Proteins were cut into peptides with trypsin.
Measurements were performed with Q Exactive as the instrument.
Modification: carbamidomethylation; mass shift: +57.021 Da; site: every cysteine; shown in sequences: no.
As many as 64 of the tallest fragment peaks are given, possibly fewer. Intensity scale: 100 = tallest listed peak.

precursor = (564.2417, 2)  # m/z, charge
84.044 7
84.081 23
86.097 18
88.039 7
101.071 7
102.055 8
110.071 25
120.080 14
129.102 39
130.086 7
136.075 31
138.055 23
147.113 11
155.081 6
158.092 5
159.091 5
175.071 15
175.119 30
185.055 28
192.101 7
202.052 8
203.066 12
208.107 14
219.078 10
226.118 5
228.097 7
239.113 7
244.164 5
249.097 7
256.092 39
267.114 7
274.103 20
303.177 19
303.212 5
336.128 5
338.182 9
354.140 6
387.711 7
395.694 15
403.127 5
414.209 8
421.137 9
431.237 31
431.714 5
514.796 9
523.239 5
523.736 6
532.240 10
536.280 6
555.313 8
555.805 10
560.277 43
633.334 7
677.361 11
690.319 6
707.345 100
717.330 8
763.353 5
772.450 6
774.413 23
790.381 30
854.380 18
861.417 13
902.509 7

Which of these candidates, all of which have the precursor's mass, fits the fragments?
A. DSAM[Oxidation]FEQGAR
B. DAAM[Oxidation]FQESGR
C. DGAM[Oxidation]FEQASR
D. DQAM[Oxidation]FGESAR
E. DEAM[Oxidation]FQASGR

A, peptide DSAM[Oxidation]FEQGAR.

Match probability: 0.99
What each peak is: y1 175.119 | y3 303.177 | y4 431.237 | y5 560.277 | y6 707.345 | y7 854.380 | b2 203.066 | b3 274.103 | b4 421.137 | y1-NH3 158.092 | y4-NH3 414.209 | y6-NH3 690.319 | y7-CH4SO 790.381 | y8-CH4SO 861.417 | b2-H2O 185.055 | b3-H2O 256.092 | b4-H2O 403.127 | a1 88.039 | a2 175.071 | parent-CH4SO^2+ 532.240 | int(AM[Oxidation]) 219.078 | immonium E-H2O 84.044 | immonium Q 101.071 | immonium E 102.055 | immonium F 120.080